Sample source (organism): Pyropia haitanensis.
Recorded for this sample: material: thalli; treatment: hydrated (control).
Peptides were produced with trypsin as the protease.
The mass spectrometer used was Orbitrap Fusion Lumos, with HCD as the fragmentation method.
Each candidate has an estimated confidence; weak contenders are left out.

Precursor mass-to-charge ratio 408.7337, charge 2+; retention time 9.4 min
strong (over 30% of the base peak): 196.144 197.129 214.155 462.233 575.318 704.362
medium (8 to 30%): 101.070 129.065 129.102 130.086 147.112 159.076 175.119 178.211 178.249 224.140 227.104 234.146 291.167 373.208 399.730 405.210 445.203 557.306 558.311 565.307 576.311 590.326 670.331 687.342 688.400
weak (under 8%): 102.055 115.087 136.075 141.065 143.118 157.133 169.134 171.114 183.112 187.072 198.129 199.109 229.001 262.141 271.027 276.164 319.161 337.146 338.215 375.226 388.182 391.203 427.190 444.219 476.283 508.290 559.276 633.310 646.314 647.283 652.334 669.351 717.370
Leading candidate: QILGNGSK
Confidence in the match: confident, 99%
Not ruled out: none close
Modifications: none | Elemental formula: C34H61N11O12 | Theoretical neutral mass: 815.4501 Da | Matched intensity: 49% | Observed mass: 815.453 Da | Residues whose order the peaks leave open: none
Ions assigned:
462.233: y5
575.318: y6
214.155: a2
147.112: y1
129.102: y1-H2O
399.730: parent-H2O 2+
291.167: y3
224.140: b2-H2O
101.070: a1
130.086: y1-NH3
405.210: y4
445.203: y5-NH3
557.306: y6-H2O
234.146: y2
565.307: b6-H2O
688.400: y7
143.118: int. LG-CO
444.219: y5-H2O
508.290: b5-H2O
388.182: y4-NH3
171.114: int. LG